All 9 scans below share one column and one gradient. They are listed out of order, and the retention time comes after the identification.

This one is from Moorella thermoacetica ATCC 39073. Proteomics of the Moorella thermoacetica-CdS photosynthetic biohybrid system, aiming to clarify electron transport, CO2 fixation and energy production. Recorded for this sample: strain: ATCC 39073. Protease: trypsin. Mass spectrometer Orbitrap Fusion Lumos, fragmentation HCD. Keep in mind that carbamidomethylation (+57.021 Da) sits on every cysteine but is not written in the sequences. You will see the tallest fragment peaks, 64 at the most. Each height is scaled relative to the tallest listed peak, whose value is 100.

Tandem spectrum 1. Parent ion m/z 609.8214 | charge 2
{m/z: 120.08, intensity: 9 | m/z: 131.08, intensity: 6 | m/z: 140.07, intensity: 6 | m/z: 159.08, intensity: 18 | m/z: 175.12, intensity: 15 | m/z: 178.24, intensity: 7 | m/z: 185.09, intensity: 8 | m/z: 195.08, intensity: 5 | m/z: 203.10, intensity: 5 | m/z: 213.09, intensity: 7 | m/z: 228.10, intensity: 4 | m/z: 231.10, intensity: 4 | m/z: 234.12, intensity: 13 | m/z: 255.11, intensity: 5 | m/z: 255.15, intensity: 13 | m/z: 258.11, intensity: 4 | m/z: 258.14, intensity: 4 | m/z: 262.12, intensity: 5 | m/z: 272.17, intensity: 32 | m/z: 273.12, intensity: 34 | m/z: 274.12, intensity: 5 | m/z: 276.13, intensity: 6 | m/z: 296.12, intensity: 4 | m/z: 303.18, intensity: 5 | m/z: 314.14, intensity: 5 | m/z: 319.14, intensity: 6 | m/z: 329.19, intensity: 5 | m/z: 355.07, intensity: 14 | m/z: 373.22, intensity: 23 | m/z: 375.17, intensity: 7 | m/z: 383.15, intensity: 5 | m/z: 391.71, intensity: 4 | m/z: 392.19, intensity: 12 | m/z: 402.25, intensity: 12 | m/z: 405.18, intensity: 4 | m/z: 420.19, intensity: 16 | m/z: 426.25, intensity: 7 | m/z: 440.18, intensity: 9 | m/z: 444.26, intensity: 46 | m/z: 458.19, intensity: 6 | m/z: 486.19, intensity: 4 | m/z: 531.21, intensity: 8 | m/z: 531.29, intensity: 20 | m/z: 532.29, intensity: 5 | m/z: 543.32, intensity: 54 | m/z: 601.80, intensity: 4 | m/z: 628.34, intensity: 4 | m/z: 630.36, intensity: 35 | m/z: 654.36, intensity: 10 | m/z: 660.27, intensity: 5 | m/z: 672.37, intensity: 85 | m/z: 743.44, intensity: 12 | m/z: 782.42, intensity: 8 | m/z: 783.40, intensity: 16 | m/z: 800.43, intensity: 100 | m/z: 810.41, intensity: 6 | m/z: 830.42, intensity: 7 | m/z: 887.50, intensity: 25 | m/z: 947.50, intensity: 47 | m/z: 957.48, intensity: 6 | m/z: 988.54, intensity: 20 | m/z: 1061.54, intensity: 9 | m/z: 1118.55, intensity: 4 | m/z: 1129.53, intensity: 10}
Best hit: ETTSGLVEVQR
Probability: 99%
Marked peaks:
* 175.12 = y1
* 303.18 = y2
* 402.25 = y3
* 531.29 = y4
* 630.36 = y5
* 743.44 = y6
* 887.50 = y8
* 444.26 = y8++
* 988.54 = y9
* 231.10 = b2
* 213.09 = b2-H2O
* 314.14 = b3-H2O
* 458.19 = b5-H2O
* 203.10 = a2
* 258.14 = internal-SGL
Likely co-fragmented peptide: TGNFQEVATPR/2 at m/z 610.31, with b2 159.08, y2 272.17, b3 273.12, y3 373.22, b4 420.19, y5 543.32, y6 672.37, y8 947.50, y9 1061.54, y10 1118.55
Elution time: 30.4 minutes

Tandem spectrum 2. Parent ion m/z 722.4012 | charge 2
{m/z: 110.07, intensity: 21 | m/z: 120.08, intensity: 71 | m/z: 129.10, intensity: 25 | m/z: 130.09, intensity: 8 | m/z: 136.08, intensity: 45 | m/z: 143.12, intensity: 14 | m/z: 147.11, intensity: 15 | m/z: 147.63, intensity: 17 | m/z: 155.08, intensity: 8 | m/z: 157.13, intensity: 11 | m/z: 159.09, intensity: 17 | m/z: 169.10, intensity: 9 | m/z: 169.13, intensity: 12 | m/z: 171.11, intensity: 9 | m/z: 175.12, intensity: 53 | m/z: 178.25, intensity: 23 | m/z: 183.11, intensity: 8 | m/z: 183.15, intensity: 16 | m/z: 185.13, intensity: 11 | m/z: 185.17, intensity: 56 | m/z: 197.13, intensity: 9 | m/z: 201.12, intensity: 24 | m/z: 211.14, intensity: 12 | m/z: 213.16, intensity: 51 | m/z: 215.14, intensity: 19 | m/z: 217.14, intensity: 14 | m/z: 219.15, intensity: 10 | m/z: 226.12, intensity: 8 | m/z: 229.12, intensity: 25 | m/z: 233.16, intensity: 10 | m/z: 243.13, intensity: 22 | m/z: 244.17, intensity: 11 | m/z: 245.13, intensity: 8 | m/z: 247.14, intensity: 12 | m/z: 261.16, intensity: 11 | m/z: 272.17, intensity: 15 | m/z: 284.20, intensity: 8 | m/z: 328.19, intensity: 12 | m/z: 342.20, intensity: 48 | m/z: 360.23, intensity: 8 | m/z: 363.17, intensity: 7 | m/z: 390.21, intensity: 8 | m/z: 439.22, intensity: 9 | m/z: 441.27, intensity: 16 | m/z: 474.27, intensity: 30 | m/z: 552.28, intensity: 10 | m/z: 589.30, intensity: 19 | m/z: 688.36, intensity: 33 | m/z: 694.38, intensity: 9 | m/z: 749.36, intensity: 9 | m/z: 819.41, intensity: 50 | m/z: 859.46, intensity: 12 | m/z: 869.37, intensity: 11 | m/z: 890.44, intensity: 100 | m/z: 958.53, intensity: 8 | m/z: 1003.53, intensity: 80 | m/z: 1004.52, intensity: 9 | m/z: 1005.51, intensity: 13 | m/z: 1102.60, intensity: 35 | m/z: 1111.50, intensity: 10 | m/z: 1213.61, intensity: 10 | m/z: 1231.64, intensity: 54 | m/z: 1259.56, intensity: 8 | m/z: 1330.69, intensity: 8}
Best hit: IVEVLAMVDLADR
Probability: 99%
Marked peaks:
* 175.12 = y1
* 474.27 = y4
* 589.30 = y5
* 688.36 = y6
* 819.41 = y7
* 890.44 = y8
* 1003.53 = y9
* 1102.60 = y10
* 1231.64 = y11
* 213.16 = b2
* 342.20 = b3
* 441.27 = b4
* 185.17 = a2
* 157.13 = internal-LA-CO
* 185.13 = internal-LA
* 201.12 = internal-VE-CO
* 229.12 = internal-VE
* 284.20 = internal-VLA
* 328.19 = internal-VEV
Elution time: 103.8 minutes

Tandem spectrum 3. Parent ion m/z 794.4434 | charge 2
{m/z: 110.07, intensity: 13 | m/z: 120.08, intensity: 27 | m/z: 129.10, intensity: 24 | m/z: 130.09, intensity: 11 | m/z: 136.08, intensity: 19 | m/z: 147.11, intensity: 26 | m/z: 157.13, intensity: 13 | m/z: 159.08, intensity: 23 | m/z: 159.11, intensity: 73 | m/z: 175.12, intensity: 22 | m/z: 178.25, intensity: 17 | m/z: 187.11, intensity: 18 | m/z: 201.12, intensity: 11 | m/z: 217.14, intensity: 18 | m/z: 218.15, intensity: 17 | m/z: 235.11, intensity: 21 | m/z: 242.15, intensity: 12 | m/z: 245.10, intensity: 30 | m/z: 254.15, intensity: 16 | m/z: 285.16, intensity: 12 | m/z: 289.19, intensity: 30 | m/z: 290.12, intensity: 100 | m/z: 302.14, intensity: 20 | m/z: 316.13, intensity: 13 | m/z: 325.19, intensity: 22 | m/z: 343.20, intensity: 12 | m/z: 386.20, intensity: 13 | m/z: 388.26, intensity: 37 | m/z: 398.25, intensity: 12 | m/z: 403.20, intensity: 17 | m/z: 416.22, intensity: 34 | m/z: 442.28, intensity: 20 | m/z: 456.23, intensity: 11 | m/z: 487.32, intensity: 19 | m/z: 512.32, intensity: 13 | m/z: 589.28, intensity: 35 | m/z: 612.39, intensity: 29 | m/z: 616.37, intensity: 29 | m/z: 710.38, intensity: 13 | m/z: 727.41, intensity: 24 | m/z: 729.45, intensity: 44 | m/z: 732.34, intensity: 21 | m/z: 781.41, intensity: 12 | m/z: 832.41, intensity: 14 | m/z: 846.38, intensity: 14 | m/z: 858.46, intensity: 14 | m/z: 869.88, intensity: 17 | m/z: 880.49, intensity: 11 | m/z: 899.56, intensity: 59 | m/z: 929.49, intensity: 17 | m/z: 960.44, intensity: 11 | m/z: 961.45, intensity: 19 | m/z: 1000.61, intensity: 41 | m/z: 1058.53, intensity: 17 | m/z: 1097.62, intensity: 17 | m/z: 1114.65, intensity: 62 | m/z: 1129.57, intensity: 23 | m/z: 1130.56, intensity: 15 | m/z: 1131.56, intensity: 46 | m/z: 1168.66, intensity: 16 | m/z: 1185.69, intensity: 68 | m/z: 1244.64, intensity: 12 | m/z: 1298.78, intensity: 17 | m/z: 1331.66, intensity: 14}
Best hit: TGMLANTGIIEVVAAK
Probability: 99%
Marked peaks:
* 147.11 = y1
* 218.15 = y2
* 289.19 = y3
* 388.26 = y4
* 487.32 = y5
* 616.37 = y6
* 729.45 = y7
* 899.56 = y9
* 1000.61 = y10
* 1114.65 = y11
* 1185.69 = y12
* 1298.78 = y13
* 159.08 = b2
* 290.12 = b3
* 403.20 = b4
* 129.10 = y1-H2O
* 130.09 = y1-NH3
* 201.12 = y2-NH3
* 1097.62 = y11-NH3
* 1168.66 = y12-NH3
* 456.23 = b5-H2O
* 242.15 = internal-VAA
* 386.20 = internal-NTGI
Likely co-fragmented peptide: FAAGLAEAMDAVPGIR/2 at m/z 794.91, with y1 175.12, y4 442.28, y6 612.39, y7 727.41, y9 929.49, y10 1058.53, y11 1129.57
Elution time: 83.4 minutes

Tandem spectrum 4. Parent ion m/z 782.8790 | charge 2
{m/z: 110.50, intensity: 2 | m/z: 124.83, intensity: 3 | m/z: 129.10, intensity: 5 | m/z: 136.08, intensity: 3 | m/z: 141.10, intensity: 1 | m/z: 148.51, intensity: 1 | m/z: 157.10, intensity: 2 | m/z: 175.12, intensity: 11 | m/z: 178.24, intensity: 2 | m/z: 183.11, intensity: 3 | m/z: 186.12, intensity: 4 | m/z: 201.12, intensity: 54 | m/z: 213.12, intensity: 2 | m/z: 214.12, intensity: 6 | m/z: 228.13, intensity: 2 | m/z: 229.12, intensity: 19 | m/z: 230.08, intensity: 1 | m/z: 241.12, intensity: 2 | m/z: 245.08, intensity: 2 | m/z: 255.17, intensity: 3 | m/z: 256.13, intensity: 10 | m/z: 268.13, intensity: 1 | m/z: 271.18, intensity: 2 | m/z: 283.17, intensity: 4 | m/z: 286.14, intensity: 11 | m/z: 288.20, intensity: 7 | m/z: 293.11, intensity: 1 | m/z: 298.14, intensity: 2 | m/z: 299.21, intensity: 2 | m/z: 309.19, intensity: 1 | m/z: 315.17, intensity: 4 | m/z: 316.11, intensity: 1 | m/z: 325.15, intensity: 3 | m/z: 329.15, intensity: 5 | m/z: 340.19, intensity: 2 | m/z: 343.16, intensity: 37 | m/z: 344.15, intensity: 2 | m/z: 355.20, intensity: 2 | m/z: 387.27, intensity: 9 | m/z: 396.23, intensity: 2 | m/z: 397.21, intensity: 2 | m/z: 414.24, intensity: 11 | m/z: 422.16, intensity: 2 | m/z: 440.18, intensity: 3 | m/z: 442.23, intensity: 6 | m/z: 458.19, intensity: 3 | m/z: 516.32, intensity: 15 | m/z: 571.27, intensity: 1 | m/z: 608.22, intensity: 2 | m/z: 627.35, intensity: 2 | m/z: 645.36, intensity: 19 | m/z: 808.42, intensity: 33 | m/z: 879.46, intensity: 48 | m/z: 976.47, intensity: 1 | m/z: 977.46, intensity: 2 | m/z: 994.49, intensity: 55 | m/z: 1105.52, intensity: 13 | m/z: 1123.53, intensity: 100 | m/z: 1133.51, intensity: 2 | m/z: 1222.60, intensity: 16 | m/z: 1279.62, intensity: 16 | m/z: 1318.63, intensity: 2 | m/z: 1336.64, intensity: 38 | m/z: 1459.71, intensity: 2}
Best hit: DLGGVEDAYEEVLR
Probability: 99%
Marked peaks:
* 175.12 = y1
* 288.20 = y2
* 387.27 = y3
* 516.32 = y4
* 645.36 = y5
* 808.42 = y6
* 879.46 = y7
* 994.49 = y8
* 1123.53 = y9
* 1222.60 = y10
* 1279.62 = y11
* 1336.64 = y12
* 229.12 = b2
* 286.14 = b3
* 343.16 = b4
* 442.23 = b5
* 571.27 = b6
* 271.18 = y2-NH3
* 627.35 = y5-H2O
* 976.47 = y8-H2O
* 977.46 = y8-NH3
* 1105.52 = y9-H2O
* 1318.63 = y12-H2O
* 268.13 = b3-H2O
* 325.15 = b4-H2O
* 201.12 = a2
* 315.17 = a4
* 414.24 = a5
* 129.10 = internal-GV-CO
* 157.10 = internal-GV
* 214.12 = internal-GGV
* 228.13 = internal-LGG
* 245.08 = internal-ED
* 293.11 = internal-YE
* 316.11 = internal-EDA
* 422.16 = internal-YEE
* 136.08 = imm. Y
Elution time: 98.7 minutes

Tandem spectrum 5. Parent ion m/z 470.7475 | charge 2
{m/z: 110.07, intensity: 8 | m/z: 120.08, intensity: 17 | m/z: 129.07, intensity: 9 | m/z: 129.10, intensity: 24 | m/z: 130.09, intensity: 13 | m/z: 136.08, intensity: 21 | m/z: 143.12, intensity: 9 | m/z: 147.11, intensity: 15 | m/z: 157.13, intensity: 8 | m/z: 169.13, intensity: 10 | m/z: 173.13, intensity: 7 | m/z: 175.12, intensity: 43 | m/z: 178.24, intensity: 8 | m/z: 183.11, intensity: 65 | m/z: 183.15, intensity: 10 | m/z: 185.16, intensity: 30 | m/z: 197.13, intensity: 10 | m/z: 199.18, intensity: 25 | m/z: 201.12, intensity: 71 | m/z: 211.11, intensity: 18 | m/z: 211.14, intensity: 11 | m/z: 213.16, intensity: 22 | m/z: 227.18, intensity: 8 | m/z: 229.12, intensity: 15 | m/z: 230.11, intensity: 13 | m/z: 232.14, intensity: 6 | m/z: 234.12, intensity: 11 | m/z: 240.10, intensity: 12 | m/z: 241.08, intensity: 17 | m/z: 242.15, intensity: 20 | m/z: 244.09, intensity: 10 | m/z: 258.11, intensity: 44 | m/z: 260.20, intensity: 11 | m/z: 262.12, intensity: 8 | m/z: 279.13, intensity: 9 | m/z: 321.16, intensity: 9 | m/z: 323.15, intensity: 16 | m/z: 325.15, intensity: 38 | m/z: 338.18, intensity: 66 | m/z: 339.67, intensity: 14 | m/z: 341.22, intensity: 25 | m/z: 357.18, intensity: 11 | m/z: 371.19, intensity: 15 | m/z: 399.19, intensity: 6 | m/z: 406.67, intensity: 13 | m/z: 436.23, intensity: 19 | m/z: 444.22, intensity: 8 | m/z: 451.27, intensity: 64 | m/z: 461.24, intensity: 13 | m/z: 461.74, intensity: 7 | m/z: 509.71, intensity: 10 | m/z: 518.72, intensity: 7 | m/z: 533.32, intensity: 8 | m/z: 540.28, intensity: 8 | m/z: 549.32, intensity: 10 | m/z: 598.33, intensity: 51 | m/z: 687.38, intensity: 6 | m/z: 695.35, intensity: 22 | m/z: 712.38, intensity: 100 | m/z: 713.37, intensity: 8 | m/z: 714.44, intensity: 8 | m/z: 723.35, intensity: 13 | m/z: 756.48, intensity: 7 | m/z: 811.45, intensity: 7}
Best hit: EVNFLYR
Probability: 99%
Marked peaks:
* 175.12 = y1
* 338.18 = y2
* 451.27 = y3
* 598.33 = y4
* 712.38 = y5
* 811.45 = y6
* 229.12 = b2
* 321.16 = y2-NH3
* 695.35 = y5-NH3
* 211.11 = b2-H2O
* 325.15 = b3-H2O
* 201.12 = a2
* 234.12 = internal-NF-CO
* 262.12 = internal-NF
* 120.08 = imm. F
* 136.08 = imm. Y
Elution time: 54.7 minutes

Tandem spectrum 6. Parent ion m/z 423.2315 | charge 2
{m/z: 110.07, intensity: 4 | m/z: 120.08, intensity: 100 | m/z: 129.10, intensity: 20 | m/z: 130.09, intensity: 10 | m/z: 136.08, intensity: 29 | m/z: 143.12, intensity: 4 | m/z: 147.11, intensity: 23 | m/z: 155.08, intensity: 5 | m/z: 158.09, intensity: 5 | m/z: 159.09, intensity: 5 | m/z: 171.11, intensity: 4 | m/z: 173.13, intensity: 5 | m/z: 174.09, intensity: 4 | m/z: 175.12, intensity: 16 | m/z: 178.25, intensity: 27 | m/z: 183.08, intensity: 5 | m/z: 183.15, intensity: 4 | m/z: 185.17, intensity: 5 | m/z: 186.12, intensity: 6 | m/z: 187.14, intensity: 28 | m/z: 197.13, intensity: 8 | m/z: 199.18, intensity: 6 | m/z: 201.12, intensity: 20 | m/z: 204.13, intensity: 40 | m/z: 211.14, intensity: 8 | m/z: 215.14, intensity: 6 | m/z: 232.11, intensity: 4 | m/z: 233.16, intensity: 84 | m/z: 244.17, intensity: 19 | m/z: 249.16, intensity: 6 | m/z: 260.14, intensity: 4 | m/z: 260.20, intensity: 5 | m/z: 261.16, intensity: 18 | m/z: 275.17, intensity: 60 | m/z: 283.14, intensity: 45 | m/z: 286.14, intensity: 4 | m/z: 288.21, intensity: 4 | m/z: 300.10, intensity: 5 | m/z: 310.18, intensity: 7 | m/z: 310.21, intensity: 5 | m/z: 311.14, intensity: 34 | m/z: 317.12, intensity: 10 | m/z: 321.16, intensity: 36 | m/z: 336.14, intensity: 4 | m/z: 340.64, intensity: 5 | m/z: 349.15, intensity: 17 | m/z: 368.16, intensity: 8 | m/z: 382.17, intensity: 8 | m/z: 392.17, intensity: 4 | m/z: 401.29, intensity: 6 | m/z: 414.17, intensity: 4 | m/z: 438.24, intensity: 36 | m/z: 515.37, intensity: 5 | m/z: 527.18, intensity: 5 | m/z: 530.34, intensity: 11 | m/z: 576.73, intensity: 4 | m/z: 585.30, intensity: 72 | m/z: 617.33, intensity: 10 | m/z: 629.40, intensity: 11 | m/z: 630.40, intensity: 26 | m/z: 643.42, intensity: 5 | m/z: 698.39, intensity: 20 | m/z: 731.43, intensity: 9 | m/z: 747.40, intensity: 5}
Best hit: FLFYAGK
Probability: 99%
Marked peaks:
* 147.11 = y1
* 204.13 = y2
* 275.17 = y3
* 438.24 = y4
* 585.30 = y5
* 698.39 = y6
* 261.16 = b2
* 129.10 = y1-H2O
* 130.09 = y1-NH3
* 186.12 = y2-H2O
* 233.16 = a2
* 283.14 = internal-FY-CO
* 311.14 = internal-FY
* 382.17 = internal-FYA
* 120.08 = imm. F
* 136.08 = imm. Y
Elution time: 63.2 minutes

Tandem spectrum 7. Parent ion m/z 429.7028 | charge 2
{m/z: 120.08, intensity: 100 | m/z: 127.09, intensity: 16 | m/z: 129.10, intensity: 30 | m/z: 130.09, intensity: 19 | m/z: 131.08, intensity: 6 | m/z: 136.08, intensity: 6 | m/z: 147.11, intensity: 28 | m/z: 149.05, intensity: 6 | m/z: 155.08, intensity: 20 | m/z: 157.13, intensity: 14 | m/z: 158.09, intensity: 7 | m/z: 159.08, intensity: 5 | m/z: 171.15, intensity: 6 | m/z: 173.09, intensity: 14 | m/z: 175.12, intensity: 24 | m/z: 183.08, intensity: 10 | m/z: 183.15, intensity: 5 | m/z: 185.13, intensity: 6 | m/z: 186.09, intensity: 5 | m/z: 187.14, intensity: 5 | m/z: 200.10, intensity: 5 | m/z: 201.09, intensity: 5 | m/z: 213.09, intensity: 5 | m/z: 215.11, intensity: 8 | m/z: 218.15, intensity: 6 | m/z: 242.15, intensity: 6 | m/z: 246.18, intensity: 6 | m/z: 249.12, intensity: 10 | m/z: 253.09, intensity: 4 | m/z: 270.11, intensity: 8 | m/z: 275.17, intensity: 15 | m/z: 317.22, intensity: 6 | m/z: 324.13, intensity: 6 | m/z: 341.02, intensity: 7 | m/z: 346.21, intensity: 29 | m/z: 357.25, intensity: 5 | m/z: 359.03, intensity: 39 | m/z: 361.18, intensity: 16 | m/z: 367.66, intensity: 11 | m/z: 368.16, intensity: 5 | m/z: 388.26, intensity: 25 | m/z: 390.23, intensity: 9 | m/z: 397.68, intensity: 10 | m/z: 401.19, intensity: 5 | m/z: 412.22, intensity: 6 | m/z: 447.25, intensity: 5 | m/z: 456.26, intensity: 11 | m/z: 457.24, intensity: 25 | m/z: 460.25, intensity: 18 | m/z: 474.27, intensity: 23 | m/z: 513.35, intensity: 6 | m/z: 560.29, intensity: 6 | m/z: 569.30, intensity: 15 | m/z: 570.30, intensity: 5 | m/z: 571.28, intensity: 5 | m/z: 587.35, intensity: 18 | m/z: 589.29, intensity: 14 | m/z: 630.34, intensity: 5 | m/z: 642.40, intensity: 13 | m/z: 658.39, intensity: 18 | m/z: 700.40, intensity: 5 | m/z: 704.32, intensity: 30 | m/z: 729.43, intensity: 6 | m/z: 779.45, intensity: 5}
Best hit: GPDEVGER
Probability: 99%
Marked peaks:
* 175.12 = y1
* 361.18 = y3
* 460.25 = y4
* 589.29 = y5
* 704.32 = y6
* 401.19 = y7++
* 155.08 = b2
* 270.11 = b3
* 158.09 = y1-NH3
* 571.28 = y5-H2O
* 127.09 = a2
Likely co-fragmented peptide: QAALQAGAK/2 at m/z 429.25, with y1 147.11, b2 200.10, y2 218.15, y3 275.17, y4 346.21, y5 474.27, y6 587.35, y7 658.39, y8 729.43
Elution time: 11.7 minutes

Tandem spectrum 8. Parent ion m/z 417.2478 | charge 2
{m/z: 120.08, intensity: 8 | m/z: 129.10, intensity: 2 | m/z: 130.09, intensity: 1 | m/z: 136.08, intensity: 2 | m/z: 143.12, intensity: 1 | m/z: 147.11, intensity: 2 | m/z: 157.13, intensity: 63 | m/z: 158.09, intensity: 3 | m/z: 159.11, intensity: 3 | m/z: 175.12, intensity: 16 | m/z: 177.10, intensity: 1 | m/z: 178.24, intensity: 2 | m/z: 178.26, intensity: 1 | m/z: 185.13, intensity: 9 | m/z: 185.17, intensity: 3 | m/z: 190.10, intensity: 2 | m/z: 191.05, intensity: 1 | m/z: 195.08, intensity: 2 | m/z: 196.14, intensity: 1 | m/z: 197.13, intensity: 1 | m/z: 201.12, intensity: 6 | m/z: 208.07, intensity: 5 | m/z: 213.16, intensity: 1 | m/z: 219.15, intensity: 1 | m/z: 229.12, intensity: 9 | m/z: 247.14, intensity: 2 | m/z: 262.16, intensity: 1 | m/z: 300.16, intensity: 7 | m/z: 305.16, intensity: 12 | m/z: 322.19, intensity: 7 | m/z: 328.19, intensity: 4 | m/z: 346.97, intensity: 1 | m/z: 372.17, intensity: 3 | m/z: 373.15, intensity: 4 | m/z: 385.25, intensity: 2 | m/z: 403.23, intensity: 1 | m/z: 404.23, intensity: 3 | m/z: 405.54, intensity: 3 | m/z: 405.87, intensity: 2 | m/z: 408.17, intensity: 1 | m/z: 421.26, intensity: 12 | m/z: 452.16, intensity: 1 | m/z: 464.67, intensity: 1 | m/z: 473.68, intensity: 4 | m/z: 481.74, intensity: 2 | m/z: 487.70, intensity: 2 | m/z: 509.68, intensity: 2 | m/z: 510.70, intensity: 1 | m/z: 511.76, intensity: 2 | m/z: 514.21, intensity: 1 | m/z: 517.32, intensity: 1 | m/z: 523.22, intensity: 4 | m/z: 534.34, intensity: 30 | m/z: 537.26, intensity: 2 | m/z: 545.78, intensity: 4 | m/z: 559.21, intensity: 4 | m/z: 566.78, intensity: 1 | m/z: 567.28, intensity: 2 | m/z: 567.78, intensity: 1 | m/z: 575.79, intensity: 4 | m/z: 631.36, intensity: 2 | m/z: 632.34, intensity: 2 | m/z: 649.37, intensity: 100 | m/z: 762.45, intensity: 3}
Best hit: AIDLVFR
Probability: 99%
Marked peaks:
* 175.12 = y1
* 322.19 = y2
* 421.26 = y3
* 534.34 = y4
* 649.37 = y5
* 762.45 = y6
* 185.13 = b2
* 300.16 = b3
* 158.09 = y1-NH3
* 305.16 = y2-NH3
* 404.23 = y3-NH3
* 517.32 = y4-NH3
* 631.36 = y5-H2O
* 632.34 = y5-NH3
* 157.13 = a2
* 185.17 = internal-LV-CO
* 201.12 = internal-ID-CO
* 213.16 = internal-LV
* 219.15 = internal-VF-CO
* 229.12 = internal-ID
* 247.14 = internal-VF
* 328.19 = internal-DLV
* 120.08 = imm. F
Elution time: 64.6 minutes

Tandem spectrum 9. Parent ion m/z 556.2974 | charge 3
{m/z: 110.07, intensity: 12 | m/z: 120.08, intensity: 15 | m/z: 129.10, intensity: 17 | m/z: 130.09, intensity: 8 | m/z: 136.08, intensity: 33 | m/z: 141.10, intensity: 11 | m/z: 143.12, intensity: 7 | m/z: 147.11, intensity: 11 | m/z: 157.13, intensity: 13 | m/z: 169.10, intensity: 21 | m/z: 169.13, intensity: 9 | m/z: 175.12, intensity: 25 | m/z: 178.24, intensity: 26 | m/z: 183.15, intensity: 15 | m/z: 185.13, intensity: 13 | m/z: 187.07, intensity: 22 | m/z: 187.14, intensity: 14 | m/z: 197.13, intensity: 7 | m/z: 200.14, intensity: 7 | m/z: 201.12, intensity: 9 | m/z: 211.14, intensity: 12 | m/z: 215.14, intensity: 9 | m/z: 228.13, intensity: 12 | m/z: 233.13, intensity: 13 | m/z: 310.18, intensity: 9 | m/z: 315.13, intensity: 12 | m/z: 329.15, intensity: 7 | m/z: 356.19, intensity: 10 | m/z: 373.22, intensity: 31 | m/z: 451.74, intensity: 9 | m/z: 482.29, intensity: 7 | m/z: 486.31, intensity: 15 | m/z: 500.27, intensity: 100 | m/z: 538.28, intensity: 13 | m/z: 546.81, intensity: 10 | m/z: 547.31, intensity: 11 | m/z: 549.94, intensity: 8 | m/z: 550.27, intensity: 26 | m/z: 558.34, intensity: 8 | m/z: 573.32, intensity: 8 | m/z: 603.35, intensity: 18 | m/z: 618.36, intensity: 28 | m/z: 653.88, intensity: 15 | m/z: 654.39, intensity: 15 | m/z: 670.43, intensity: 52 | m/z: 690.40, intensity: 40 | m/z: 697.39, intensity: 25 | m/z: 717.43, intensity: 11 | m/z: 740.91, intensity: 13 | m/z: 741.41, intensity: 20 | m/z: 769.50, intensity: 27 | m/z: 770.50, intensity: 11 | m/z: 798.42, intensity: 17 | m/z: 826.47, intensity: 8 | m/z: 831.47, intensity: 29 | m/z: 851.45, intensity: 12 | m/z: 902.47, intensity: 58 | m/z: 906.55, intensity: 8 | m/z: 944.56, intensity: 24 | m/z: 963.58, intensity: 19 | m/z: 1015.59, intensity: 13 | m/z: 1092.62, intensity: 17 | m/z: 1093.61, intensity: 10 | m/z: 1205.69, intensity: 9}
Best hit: ADSSTLEGHVLALPTR
Probability: 99%
Marked peaks:
* 175.12 = y1
* 373.22 = y3
* 486.31 = y4
* 670.43 = y6
* 769.50 = y7
* 906.55 = y8
* 963.58 = y9
* 482.29 = y9++
* 1092.62 = y10
* 546.81 = y10++
* 1205.69 = y11
* 603.35 = y11++
* 653.88 = y12++
* 697.39 = y13++
* 740.91 = y14++
* 798.42 = y15++
* 187.07 = b2
* 356.19 = y3-NH3
* 110.07 = imm. H
* 547.31 = y10++ M+1
* 741.41 = y14++ M+1
Elution time: 63.6 minutes